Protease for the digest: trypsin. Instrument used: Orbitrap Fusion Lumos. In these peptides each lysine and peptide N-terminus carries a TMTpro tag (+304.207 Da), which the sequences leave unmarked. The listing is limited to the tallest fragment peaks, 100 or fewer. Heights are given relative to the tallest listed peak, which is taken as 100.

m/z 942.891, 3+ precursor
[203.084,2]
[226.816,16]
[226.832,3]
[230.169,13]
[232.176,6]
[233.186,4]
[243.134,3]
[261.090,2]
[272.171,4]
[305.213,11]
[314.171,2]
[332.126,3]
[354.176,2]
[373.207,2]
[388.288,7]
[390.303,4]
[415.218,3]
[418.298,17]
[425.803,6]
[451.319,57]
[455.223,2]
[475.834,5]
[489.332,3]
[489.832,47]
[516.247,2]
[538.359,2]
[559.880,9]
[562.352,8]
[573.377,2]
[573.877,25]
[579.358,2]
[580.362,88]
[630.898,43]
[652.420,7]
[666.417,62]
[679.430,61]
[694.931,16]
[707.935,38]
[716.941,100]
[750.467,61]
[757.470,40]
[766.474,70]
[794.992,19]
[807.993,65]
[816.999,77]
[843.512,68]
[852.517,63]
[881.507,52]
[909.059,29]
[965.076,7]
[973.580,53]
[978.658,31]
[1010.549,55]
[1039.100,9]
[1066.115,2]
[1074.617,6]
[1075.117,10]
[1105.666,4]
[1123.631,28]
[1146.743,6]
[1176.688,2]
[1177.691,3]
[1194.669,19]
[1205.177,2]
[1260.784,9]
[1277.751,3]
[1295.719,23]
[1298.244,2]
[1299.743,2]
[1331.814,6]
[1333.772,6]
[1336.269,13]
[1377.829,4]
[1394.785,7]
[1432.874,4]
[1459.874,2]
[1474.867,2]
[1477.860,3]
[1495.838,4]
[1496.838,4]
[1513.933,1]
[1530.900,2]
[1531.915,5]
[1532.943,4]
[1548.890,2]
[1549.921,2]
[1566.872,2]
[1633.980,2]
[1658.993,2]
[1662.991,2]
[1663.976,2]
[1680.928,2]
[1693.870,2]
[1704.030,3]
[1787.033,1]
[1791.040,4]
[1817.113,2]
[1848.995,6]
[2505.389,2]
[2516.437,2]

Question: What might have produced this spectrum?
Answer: LKQPANATVTAIEMAVEK
Assignment confidence: 0.99

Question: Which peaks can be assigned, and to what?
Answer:
203.084  MA internal
243.134  IE internal
261.090  EM internal
305.213  tag ion
314.171  AIE internal
332.126  EMA internal
354.176  PANA internal
373.207  ATVT internal
390.303  a1
415.218  TAIE internal
418.298  b1
425.803  b2^2+
451.319  y1
455.223  PANAT internal
489.832  b3^2+
538.359  b4^2+
562.352  y2-H2O
573.877  b5^2+
580.362  y2
630.898  b6^2+
666.417  b7^2+
679.430  y3
707.935  b8-H2O^2+
716.941  b8^2+
750.467  y4
757.470  b9-H2O^2+
766.474  b9^2+
807.993  b10-H2O^2+
816.999  b10^2+
843.512  b11-H2O^2+
852.517  b11^2+
881.507  y5
909.059  b12^2+
965.076  b13-NH3^2+
973.580  b13^2+
978.658  b3
1010.549  y6
1039.100  b14^2+
1066.115  b15-NH3^2+
1074.617  b15^2+
1075.117  b15^2+ isotope
1123.631  y7
1146.743  b5
1194.669  y8
1205.177  y17^2+
1260.784  b6
1295.719  y9
1394.785  y10
1432.874  b8
1495.838  y11
1496.838  y11 isotope
1513.933  b9-H2O
1566.872  y12
1680.928  y13
1704.030  b11
1817.113  b12
1848.995  y15

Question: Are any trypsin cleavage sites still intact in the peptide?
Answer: Uncut after K2; total 1.

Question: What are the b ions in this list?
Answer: b1, b2, b3, b4, b5, b6, b7, b8, b9, b10, b11, b12, b13, b14 and b15.